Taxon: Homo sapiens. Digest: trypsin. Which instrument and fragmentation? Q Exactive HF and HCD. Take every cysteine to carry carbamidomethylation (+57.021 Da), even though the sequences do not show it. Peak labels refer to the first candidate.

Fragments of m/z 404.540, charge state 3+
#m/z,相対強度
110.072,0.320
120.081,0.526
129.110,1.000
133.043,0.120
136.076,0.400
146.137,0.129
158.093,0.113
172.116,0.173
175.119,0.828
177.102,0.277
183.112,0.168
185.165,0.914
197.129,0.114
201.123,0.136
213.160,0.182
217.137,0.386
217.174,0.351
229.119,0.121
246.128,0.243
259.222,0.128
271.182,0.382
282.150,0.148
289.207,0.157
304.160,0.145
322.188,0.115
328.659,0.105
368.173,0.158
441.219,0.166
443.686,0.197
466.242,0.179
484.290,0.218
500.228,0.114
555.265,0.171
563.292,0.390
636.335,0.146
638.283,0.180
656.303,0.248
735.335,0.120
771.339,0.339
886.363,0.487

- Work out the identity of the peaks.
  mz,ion
175.119,y1 +R
304.160,y2 +E
441.219,y3 +H
555.265,y4 +N
328.659,y5++ +T
771.339,y6 +D
886.363,y7 +D
443.686,y7++
500.228,y8++ +L
213.160,b2 +LV
158.093,y1-NH3
185.165,a2
201.123,internal LD-CO
229.119,internal LD
110.072,immonium H

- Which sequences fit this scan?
  LVLDDTNHER - 0.99